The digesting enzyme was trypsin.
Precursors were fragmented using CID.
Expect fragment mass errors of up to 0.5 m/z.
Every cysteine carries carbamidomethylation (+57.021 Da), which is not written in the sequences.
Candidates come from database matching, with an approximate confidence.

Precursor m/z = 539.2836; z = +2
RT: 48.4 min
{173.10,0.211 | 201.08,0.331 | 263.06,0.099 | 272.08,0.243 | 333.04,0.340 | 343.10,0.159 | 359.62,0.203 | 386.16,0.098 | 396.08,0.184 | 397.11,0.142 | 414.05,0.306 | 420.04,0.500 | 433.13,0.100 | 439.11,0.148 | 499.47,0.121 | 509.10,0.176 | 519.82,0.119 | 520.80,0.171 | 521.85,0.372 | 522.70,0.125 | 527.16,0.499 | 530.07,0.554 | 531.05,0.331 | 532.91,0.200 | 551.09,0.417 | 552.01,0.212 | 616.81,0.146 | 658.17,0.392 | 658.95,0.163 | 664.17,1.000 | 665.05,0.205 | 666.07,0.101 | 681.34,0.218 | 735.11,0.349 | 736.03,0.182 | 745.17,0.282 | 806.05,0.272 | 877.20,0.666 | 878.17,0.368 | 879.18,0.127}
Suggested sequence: SLAAALMSDAK
Conf.: confident
Competing matches: -
Calculated monoisotopic mass: 1076.5536 Da; Mass error: -0.9 ppm; Stretches of unproven order: S1-L2, D9-K11
Fragment assignments: 173.10 [a2] | 201.08 [b2] | 272.08 [b3] | 333.04 [y3] | 343.10 [b4] | 396.08 [b5-H2O] | 414.05 [b5] | 420.04 [y4] | 439.11 [y9(2+)] | 509.10 [b6-H2O] | 527.16 [b6] | 530.07 [precursor-H2O(2+)] | 551.09 [y5] | 658.17 [b7] | 664.17 [y6] | 665.05 [y6 iso1] | 735.11 [y7] | 736.03 [y7 iso1] | 745.17 [b8] | 877.20 [y9] | 878.17 [y9 iso1]